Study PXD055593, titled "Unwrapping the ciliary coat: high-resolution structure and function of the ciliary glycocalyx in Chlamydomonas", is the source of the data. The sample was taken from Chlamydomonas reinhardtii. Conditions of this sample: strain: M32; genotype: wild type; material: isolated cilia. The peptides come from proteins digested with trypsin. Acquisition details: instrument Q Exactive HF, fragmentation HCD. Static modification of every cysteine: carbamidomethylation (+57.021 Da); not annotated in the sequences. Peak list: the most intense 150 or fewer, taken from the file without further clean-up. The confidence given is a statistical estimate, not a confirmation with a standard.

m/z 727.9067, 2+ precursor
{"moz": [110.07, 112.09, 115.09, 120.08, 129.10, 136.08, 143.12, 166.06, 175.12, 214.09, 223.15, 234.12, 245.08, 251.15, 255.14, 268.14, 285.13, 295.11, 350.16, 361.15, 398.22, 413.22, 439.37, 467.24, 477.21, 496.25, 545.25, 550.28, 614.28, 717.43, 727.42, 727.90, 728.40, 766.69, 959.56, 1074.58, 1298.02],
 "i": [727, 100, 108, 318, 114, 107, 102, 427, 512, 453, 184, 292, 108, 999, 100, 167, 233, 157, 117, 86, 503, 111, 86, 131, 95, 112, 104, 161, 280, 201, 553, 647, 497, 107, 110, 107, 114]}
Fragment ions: 175.12 y1 +R, 717.43 y7, 959.56 y9 +EL, 1074.58 y10 +D, 268.14 b2 +(pyro)-QR, 496.25 b4 +ID, 727.90 precursor^2+, 112.09 R-NH3 immonium, 728.40 precursor^2+ M+1
Best candidate: (pyro)-QRIDELSSALALR (highly likely)
Modifications: cyclisation to pyroglutamate on the N-terminus | Elemental formula: C62H107N19O21 | Theoretical neutral mass: 1453.7889 Da | Intensity explained: 26% | Cleavages seen: 5 of 12 | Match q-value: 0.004